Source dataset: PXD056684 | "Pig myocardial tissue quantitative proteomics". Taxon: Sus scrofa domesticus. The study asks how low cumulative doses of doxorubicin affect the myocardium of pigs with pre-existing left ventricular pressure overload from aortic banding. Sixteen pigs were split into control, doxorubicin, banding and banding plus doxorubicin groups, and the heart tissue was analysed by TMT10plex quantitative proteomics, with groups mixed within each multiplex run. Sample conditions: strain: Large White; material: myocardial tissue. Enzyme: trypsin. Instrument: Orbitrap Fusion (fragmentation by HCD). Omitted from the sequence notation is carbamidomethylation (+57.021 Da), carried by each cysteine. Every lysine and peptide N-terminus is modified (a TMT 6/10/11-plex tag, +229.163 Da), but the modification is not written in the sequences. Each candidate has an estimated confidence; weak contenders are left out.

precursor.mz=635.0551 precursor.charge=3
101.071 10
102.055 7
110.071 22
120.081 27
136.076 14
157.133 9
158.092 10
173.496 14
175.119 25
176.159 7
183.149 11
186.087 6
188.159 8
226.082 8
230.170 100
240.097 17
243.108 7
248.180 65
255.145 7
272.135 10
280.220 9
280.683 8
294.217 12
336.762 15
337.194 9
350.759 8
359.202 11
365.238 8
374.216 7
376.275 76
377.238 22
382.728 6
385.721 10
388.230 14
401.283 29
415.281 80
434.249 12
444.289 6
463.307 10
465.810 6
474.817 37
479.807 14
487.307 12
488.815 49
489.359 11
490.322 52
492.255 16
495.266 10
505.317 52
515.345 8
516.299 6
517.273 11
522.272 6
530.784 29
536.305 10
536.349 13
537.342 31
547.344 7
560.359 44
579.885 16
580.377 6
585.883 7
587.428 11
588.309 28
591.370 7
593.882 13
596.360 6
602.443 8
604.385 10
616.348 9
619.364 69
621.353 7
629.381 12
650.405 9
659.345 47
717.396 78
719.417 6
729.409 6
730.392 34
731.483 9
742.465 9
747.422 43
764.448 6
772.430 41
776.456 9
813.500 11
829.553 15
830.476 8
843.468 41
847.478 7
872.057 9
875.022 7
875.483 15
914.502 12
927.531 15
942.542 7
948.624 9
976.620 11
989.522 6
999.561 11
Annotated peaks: 376.275 [y1 +K]; 505.317 [y2 +E]; 717.396 [y4 +PD]; 359.202 [y4++]; 830.476 [y5 +L]; 927.531 [y6 +P]; 587.428 [b1 +K]; 294.217 [b1++]; 350.759 [b2++ +I]; 829.553 [b3 +E]; 415.281 [b3++]; 976.620 [b4 +F]; 488.815 [b4++]; 537.342 [b5++ +P]; 593.882 [b6++ +L]; 764.448 [b9++ +PDE]; 487.307 [y2-H2O]; 479.807 [b4-H2O++]; 948.624 [a4]; 629.381 [p-NH3+++]; 102.055 [immonium E]; 120.081 [immonium F]; 230.170 [cleaved tag]
Best candidate: KIEFPLPDEK, probability 99%
Modifications: only the fixed ones; Elemental formula: C81[13C]12H150N15[15N]3O23; Precursor error: -0.0 ppm; Intensity explained: 36%; Bonds covered: 8 of 9; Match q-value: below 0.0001; Precursor neutral mass: 1902.143 Da
Likely co-fragmented peptide: FLEQQNAALAAEVNR, charge 3, m/z 635.01; its peaks: 175.119 [y1]; 388.230 [y3]; 490.322 [b2]; 517.273 [y4]; 588.309 [y5]; 619.364 [b3]; 659.345 [y6]; 747.422 [b4]; 772.430 [y7]; 843.468 [y8]; 875.483 [b5]; 914.502 [y9]; 989.522 [b6]